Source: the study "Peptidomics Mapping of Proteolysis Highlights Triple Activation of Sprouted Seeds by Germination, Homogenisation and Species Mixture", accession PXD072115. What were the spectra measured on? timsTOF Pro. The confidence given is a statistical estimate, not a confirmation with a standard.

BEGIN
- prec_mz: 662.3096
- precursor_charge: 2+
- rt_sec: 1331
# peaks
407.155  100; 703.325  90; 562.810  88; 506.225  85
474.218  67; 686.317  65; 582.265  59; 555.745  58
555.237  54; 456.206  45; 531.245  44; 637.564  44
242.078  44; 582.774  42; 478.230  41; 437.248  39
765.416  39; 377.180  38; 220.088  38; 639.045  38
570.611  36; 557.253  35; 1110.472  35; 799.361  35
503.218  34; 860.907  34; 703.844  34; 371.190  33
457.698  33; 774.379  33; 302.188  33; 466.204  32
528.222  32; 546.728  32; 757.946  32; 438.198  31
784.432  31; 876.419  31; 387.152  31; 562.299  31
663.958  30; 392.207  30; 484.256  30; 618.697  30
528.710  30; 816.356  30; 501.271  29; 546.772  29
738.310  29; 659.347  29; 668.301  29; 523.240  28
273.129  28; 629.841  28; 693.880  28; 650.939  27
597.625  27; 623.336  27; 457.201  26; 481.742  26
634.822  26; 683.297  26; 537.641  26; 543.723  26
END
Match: EDKTTQFGSDVP
Conf.: 35%
Assigned peaks:
ion	m/z
b4-H2O	456.206
b4-NH3	457.201
b4	474.218
b10-NH3(2+)	546.728
b10(2+)	555.237
b5-H2O	557.253
b6	703.325